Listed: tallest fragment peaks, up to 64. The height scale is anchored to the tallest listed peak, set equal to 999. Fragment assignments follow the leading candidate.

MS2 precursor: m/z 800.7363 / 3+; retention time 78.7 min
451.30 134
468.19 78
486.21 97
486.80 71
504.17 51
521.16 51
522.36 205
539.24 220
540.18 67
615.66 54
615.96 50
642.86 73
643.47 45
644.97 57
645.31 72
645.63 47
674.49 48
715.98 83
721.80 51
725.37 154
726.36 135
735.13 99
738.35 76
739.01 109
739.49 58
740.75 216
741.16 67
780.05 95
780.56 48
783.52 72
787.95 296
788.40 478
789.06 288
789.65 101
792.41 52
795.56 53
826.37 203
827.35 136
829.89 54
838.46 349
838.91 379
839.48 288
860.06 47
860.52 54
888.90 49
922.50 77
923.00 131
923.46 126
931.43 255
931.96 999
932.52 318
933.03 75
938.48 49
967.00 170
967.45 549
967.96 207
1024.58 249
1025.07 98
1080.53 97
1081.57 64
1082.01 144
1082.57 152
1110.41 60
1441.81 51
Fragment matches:
ion	m/z
y4	468.19
y5 +A	539.24
y6 +W	725.37
y7 +T	826.37
b3²⁺ +(tmtpro)-AK(tmtpro)Y	486.21
b7²⁺	738.35
b8²⁺ +V	788.40
b9²⁺ +T	838.91
b10²⁺ +W	931.96
b11²⁺ +A	967.45
b13²⁺ +ND	1082.01
b14²⁺ +G	1110.41
y4-NH3	451.30
y5-H2O	521.16
b10-H2O²⁺	922.50
a2	780.56
y5 isotope	540.18
y7 isotope	827.35
Proposed peptide: (tmtpro)-AK(tmtpro)YPDYEVTWANDGY
Probability correct: 99%
Modifications: a TMTpro tag on the N-terminus and a TMTpro tag on K2
Elemental formula: C99[13C]14H160N20[15N]4O33
Monoisotopic mass: 2399.1931 Da
Mass error: -2.5 ppm
Explained intensity: 42%
Bond coverage: 8 of 14
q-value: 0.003
Protein: 14 kDa phosphohistidine phosphatase (PHPT1, Q9NRX4)
Location: 111-125
Precursor neutral mass: 2399.187 Da
Residues whose order the peaks leave open: A1-Y3, P4-E7, N12-D13

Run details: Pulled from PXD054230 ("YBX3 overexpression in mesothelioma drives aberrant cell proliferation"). Sample: Homo sapiens. The study examines changes in RNA-binding proteins in malignant pleural mesothelioma using orthogonal organic phase separation (OOPS). Interfaces (RNA-bound proteins) and inputs (total proteome) of three patient-derived mesothelioma cell lines and healthy primary control cells grown under standard conditions were TMT-multiplexed and analysed, with each deposited result covering all cell lines. Conditions of this sample: material: cultured cells; mixed conditions: mesothelioma patient-derived cell lines 7T, 8T, 13T and healthy primary control cells. Cleaved with trypsin. Fragmentation was carried out by CID, with Orbitrap Fusion Lumos as the instrument. Expect fragment mass errors of up to 0.5 m/z.